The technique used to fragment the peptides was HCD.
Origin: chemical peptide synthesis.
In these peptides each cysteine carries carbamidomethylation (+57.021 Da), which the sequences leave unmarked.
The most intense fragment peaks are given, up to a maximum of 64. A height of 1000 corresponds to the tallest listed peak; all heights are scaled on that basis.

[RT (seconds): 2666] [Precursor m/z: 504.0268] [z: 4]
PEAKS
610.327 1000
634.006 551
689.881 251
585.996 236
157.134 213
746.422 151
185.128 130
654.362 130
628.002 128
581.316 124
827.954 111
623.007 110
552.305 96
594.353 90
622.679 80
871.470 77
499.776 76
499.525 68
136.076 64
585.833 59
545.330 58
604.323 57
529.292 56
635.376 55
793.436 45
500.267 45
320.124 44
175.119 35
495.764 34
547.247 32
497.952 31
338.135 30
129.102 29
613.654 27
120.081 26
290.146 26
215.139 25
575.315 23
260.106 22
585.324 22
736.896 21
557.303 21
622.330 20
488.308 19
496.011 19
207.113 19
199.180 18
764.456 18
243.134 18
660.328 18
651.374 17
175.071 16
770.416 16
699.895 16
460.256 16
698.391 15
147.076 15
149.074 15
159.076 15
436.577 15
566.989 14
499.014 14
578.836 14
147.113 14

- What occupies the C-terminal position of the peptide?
  R, that is, arginine.

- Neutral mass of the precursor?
  By the relation M = (m/z − 1.00728) × 4, M is 2012.078 Da.

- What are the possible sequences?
  LASSYIAHLRQLLQEDR - 0.99

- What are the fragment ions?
  - immonium Y, 136.076
- internal SS-28, 147.076
- a2, 157.134
- internal AS, 159.076
- internal SS, 175.071
- y1, 175.119
- b2, 185.128
- y2, 290.146
- internal SSY-18, 320.124
- internal SSY, 338.135
- y10(3+), 436.577
- y11(3+), 460.256
- y12(3+), 497.952
- prec-18(4+), 499.525
- prec-17(4+), 499.776
- y8(2+), 529.292
- y4, 547.247
- y13(3+), 552.305
- y14(3+), 581.316
- y9(2+), 585.833
- y15(3+), 610.327
- y16(3+), 634.006
- y10(2+), 654.362
- y5, 660.328
- y11(2+), 689.881
- y12(2+), 746.422
- y13(2+), 827.954
- y14(2+), 871.470

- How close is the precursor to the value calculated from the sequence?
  -1.1 ppm, based on a calculated m/z of 504.0274.

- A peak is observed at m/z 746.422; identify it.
  It is y12(2+) at m/z 746.422: the last 12 residues (IAHLRQLLQEDR), charge 2+.

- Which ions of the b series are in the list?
  b2.